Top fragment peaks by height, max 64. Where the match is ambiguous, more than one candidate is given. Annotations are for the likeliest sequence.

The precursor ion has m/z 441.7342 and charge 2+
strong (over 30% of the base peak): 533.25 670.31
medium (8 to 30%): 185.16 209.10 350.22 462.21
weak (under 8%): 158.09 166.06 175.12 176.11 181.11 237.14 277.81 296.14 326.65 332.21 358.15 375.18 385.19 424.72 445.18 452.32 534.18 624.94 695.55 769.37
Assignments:
* 175.12 = y1
* 375.18 = y3
* 462.21 = y4
* 533.25 = y5
* 670.31 = y6
* 769.37 = y7
* 385.19 = y7²⁺
* 350.22 = b3
* 158.09 = y1-NH3
* 358.15 = y3-NH3
* 445.18 = y4-NH3
* 326.65 = y6-H2O²⁺
* 332.21 = b3-H2O
* 185.16 = a2
* 181.11 = HA-CO internal
* 209.10 = HA internal
* 237.14 = VH internal
* 296.14 = HAS internal
Top candidate: LVHASPCR (99%)
Modified residues: none
Matched intensity: 96%
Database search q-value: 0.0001
From protein: Serine/threonine-protein kinase/endoribonuclease IRE2 (ERN2, Q76MJ5)
Location: 111-118
Organism: Homo sapiens
Neutral mass: 881.454 Da
Cleavage: one end was not made by the enzyme

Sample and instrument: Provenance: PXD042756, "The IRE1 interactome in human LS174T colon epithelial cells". Sample species: Homo sapiens. The protein sample was treated with trypsin for digestion. Data acquired on Q Exactive. The peak lists were processed by MaxQuant, which moves fragments of known charge to their 1+ m/z.